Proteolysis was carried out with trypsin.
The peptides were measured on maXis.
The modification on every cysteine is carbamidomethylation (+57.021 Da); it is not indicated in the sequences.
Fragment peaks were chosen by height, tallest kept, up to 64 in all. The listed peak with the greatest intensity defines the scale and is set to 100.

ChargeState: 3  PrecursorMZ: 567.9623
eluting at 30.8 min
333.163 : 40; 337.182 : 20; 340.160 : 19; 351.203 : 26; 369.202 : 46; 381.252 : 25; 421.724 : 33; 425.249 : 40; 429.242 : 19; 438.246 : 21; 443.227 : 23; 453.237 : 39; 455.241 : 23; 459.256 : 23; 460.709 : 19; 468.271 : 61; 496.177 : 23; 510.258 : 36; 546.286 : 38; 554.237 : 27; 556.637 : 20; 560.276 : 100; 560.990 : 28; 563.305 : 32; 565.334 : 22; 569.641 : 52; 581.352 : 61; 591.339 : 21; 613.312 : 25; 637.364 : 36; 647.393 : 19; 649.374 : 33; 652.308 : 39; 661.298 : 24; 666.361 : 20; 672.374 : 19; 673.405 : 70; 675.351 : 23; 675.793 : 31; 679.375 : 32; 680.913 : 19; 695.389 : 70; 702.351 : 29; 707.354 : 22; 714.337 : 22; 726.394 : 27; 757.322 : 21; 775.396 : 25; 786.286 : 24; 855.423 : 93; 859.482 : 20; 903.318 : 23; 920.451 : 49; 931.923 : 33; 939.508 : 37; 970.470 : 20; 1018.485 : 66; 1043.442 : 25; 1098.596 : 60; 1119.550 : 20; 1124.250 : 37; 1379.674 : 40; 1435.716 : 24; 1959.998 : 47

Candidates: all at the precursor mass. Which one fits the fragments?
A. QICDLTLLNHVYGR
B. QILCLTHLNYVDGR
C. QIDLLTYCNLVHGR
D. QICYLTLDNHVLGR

The answer is C.

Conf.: very high
Marked peaks:
ion	m/z
y3	369.202
y4	468.271
y5	581.352
y6	695.389
y7	855.423
y8	1018.485
y9	1119.550
y9++	560.276
b4-NH3	453.237
b5-H2O	565.334